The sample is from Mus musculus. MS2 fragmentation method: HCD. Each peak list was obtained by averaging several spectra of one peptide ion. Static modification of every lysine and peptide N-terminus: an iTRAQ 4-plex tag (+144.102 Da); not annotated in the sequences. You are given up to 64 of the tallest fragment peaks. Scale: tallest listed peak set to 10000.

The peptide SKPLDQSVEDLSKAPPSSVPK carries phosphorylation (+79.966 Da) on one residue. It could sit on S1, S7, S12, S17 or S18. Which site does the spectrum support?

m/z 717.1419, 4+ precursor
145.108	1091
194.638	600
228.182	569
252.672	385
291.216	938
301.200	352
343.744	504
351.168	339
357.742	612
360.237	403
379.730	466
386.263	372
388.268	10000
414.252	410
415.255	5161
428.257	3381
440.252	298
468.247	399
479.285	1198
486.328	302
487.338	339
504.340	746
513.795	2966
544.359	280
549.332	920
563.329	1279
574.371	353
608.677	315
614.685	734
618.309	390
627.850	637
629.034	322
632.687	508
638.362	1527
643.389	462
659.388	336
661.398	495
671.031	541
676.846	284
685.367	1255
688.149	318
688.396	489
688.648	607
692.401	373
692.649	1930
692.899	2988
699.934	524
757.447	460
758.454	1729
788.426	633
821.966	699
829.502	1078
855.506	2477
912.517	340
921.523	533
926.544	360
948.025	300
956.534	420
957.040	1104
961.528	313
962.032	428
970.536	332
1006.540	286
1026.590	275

Site: S7. Peptide: SKPLDQS(ph)VEDLSKAPPSSVPK. The fragment evidence, y11++ at 699.934, y12++ at 757.447 and y13++ at 821.966, agrees with S7 but not with S12. Take b5++ at 415.255, b6++ at 479.285 and b5 at 829.502: this evidence fits S7 and not S1. Ion(s) y7++ at 428.257, y6 at 758.454 and y7 at 855.506: match for S7, no match for S17.

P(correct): 99%
Ion assignments:
145.108 cleaved tag
194.638 y2++
252.672 b2++
291.216 y1
301.200 b3++
357.742 b4++
360.237 int(SK)
379.730 y6++
388.268 y2
415.255 b5++
428.257 y7++
468.247 int(PPSSV)
479.285 b6++
486.328 b2-H2O
487.338 y3
504.340 b2
513.795 b7-H3PO4++
544.359 int(LSKA)
563.329 b8-H3PO4++
574.371 y4
627.850 b9-H3PO4++
643.389 y10++
661.398 y5
676.846 b9++
685.367 b10-H3PO4++
692.649 precursor-H3PO4++++
692.899 precursor-H3PO4++++ 13C
699.934 y11++
757.447 y12++
758.454 y6
821.966 y13++
829.502 b5
855.506 y7
921.523 b13-H3PO4++
926.544 y8
957.040 b14-H3PO4++
1026.590 b7-H3PO4